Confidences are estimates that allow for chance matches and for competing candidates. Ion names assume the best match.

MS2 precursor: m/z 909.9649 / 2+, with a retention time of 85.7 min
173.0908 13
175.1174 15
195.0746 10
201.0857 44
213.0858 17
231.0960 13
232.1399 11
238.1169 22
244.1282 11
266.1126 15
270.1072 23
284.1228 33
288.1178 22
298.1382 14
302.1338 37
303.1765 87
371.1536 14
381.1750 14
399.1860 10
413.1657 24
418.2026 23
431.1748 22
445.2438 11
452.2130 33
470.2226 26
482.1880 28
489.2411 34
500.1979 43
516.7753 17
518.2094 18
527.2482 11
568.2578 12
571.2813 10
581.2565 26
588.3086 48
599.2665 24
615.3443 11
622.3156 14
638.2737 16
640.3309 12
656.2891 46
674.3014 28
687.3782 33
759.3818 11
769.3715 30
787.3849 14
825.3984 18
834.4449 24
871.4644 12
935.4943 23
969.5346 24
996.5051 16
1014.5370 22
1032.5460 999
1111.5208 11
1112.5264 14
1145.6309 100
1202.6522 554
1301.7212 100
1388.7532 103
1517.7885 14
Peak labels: 175.12 y1+, 232.14 y2+, 303.18 y3+, 418.20 y4+, 489.24 y5+, 588.31 y6+, 687.38 y7+, 834.44 y8+, 935.49 y9+, 1032.55 y10+, 516.78 y10++, 1145.63 y11+, 1202.65 y12+, 1301.72 y13+, 1388.75 y14+, 1517.79 y15+, 231.10 b2+, 302.13 b3+, 431.17 b4+, 518.21 b5+, 674.30 b7+, 787.38 b8+, 571.28 y6-NH3+, 1014.54 y10-H2O+, 213.09 b2-H2O+, 284.12 b3-H2O+, 413.17 b4-H2O+, 500.20 b5-H2O+, 599.27 b6-H2O+, 656.29 b7-H2O+, 769.37 b8-H2O+, 759.38 a8+, 173.09 int TA, 201.09 int AE, 244.13 int SVG, 270.11 int AES-H2O, 288.12 int AES, 445.24 int PTFV
Putative IDs: {"ETAESVGLPTFVVADAGR": "secure, 99%"}
Theoretical neutral mass: 1817.9159 Da; Error: -0.4 ppm; Intensity explained: 88%; Protein match: peptidyl-tRNA hydrolase (KIW84_050712, A0A9D5ACT9); Protein's organism: Pisum sativum

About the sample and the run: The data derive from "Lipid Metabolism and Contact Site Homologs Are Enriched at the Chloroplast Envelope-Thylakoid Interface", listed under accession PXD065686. Source species: Lathyrus oleraceus. Sample details: material: chloroplast membrane fraction; extract: sucrose gradient membrane fraction, in-gel tryptic digest. Protease for the digest: trypsin. The measurements were made on Orbitrap Eclipse.